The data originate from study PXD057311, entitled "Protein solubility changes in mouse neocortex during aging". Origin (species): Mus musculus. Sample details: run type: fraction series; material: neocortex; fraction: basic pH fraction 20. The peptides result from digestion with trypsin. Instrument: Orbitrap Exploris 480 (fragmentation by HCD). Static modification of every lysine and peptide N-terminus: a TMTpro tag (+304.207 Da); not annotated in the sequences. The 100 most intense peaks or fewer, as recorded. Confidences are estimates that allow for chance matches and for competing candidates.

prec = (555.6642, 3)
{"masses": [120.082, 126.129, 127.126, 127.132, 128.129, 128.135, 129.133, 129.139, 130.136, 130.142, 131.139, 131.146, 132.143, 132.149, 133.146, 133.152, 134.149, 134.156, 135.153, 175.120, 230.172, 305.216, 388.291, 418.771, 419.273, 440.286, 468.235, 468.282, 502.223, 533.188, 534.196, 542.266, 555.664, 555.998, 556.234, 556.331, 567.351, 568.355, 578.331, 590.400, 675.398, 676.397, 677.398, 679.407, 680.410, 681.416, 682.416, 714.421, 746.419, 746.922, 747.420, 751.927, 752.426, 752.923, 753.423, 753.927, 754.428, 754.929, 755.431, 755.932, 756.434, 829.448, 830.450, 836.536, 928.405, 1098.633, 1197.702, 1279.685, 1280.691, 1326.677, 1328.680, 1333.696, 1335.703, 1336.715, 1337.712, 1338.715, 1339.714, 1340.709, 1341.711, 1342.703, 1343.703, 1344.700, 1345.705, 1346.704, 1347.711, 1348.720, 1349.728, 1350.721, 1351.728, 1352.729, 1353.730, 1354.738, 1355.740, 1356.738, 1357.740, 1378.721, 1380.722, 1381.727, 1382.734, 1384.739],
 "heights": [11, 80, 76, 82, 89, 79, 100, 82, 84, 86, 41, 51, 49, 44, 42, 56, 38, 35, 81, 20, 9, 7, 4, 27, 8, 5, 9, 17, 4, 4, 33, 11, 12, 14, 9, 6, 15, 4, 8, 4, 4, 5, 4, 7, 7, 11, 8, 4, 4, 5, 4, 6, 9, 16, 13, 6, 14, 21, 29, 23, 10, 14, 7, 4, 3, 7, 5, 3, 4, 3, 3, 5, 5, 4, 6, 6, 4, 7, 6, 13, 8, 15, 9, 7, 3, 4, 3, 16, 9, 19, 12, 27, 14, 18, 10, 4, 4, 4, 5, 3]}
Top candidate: YVFDTQKR, 0.99
Modified residues: only the fixed ones
Formula: C64[13C]14H123N15[15N]4O20
Monoisotopic mass: 1663.9543 Da
Error: +9.9 ppm
Intensity explained: 71%
Bond coverage: 5 of 7
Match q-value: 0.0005
Residues whose order the peaks leave open: T5-K7
Explained peaks:
- 120.08: Imm-F
- 126.13: reporter
- 127.13: reporter
- 127.13: reporter
- 128.13: reporter
- 128.14: reporter
- 129.13: reporter
- 129.14: reporter
- 130.14: reporter
- 130.14: reporter
- 131.14: reporter
- 131.15: reporter
- 132.14: reporter
- 132.15: reporter
- 133.15: reporter
- 133.15: reporter
- 134.15: reporter
- 134.16: reporter
- 135.15: reporter
- 175.12: y1
- 305.22: intact tag
- 418.77: y4²⁺
- 419.27: y4²⁺+i
- 440.29: a1
- 468.28: b1
- 555.66: precursor³⁺
- 556.00: precursor³⁺+i
- 556.33: precursor³⁺+2i
- 567.35: b2
- 568.36: b2+i
- 590.40: y2-NH3
- 714.42: b3
- 829.45: b4
- 830.45: b4+i
- 836.54: y4
- 1098.63: y6
- 1197.70: y7